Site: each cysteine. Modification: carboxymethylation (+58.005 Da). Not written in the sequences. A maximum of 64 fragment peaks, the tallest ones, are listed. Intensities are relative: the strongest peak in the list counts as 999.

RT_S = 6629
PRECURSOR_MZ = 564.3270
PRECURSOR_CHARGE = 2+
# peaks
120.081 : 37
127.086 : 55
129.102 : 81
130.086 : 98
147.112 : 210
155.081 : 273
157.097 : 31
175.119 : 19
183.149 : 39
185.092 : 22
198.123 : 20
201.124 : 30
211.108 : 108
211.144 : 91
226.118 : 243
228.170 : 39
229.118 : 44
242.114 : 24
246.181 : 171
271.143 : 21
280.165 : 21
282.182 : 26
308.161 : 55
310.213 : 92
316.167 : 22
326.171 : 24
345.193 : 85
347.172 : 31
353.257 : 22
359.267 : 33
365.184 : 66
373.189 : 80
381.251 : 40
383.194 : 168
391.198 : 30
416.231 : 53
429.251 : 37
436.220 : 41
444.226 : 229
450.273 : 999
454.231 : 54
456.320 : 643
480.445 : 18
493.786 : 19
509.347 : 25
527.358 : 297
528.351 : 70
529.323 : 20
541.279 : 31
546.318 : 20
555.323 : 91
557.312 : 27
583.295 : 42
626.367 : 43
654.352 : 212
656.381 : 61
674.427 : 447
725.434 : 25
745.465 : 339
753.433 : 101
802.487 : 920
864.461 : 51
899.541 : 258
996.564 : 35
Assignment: (+27.99)-ISPGAFAPLVK [0.80]; else IS(+27.99)PGAFAPLVK [0.10]
Observed mass: 1126.639 Da
Assignments, taking the likeliest candidate: 120.081 (immonium F) | 127.086 (int PG-CO) | 129.102 (y1-H2O) | 130.086 (y1-NH3) | 147.112 (y1) | 155.081 (int PG) | 157.097 (int SP-CO) | 183.149 (int PL-CO) | 185.092 (int SP) | 201.124 (a2) | 211.108 (b2-H2O) | 211.144 (int PL) | 226.118 (int PGA) | 228.170 (y2-H2O) | 229.118 (b2) | 242.114 (int SPG) | 246.181 (y2) | 282.182 (int APL) | 308.161 (b3-H2O) | 310.213 (int PLV) | 316.167 (int FAP) | 326.171 (b3) | 347.172 (int GAFA) | 359.267 (y3) | 365.184 (b4-H2O) | 373.189 (int PGAF) | 381.251 (int APLV) | 383.194 (b4) | 429.251 (int FAPL) | 436.220 (b5-H2O) | 444.226 (int PGAFA) | 450.273 (y9²⁺) | 454.231 (b5) | 456.320 (y4) | 493.786 (y10²⁺) | 527.358 (y5) | 541.279 (int PGAFAP) | 555.323 (precursor-H2O²⁺) | 583.295 (b6-H2O) | 674.427 (y6) | 745.465 (y7) | 802.487 (y8) | 864.461 (b9-H2O) | 899.541 (y9)

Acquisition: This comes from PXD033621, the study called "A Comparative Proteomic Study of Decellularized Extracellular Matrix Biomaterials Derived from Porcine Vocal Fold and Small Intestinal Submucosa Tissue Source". In terms of species, the sample is from Sus scrofa. Vocal fold dECM made by NaCl lysis, nuclease and isopropanol washes, then cryomilling. Lysates run as a single stacking gel band, reduced with DTT, alkylated with iodoacetic acid, trypsin digested. Nano-LC C18 3 h gradient, Orbitrap Fusion, HCD top speed. Recorded for this sample: material: vocal fold; treatment: decellularized. Peptides were produced with trypsin as the protease. Recorded on Orbitrap Fusion.